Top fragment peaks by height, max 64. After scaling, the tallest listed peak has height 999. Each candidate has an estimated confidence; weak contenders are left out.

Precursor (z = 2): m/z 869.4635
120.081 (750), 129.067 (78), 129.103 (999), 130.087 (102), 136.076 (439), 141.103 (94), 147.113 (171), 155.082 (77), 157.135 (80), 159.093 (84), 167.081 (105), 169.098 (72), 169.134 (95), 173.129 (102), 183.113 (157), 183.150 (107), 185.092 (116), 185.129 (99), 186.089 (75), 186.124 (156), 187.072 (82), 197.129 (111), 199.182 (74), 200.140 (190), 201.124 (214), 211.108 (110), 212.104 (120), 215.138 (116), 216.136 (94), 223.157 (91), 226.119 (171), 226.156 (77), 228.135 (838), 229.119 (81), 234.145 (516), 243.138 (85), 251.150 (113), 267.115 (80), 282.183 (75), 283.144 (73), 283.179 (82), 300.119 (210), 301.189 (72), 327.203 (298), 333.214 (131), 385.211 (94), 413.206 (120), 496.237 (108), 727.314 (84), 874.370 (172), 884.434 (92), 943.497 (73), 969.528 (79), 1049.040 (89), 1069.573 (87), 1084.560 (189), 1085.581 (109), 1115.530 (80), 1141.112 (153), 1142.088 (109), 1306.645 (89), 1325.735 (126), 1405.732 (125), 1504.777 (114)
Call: (ac)-AADIEQVFRSFVVSK [0.99]
PTMs: acetylation on the N-terminus
Chemical formula: C79H124N20O24
Precursor error: +1.6 ppm
Share of listed intensity explained: 38%
Cleavages seen: 7 of 14
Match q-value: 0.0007
Neutral mass: 1736.912 Da
Order taken from the database: A1-A2, E5-F11
Interpreted peaks:
120.081 750 immonium F
129.067 78 none
129.103 999 y1-H2O
130.087 102 y1-NH3
136.076 439 none
141.103 94 none
147.113 171 y1
155.082 77 none
157.135 80 none
159.093 84 none
167.081 105 b2-H2O
169.098 72 none
169.134 95 none
173.129 102 none
183.113 157 none
183.150 107 none
185.092 116 b2
185.129 99 none
186.089 75 none
186.124 156 none
187.072 82 none
197.129 111 none
199.182 74 none
200.140 190 none
201.124 214 none
211.108 110 none
212.104 120 none
215.138 116 none
216.136 94 y2-H2O
223.157 91 none
226.119 171 none
226.156 77 none
228.135 838 none
229.119 81 none
234.145 516 y2
243.138 85 none
251.150 113 none
267.115 80 none
282.183 75 none
283.144 73 none
283.179 82 none
300.119 210 b3
301.189 72 none
327.203 298 none
333.214 131 y3
385.211 94 a4
413.206 120 b4
496.237 108 none
727.314 84 none
874.370 172 none
884.434 92 none
943.497 73 none
969.528 79 none
1049.040 89 none
1069.573 87 none
1084.560 189 none
1085.581 109 none
1115.530 80 none
1141.112 153 none
1142.088 109 none
1306.645 89 b11
1325.735 126 y11
1405.732 125 b12
1504.777 114 b13

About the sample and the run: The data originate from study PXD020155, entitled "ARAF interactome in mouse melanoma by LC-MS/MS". Species sampled: Mus musculus. Conditions of this sample: strain: NRAS-mutated mouse melanoma cells; material: cultured melanoma cells; medium: HAM F-12 with 10% fetal bovine serum; extract: anti-ARAF immunoprecipitation, on-bead tryptic digest. Digested with trypsin. Data were collected with HCD fragmentation on Q Exactive HF-X.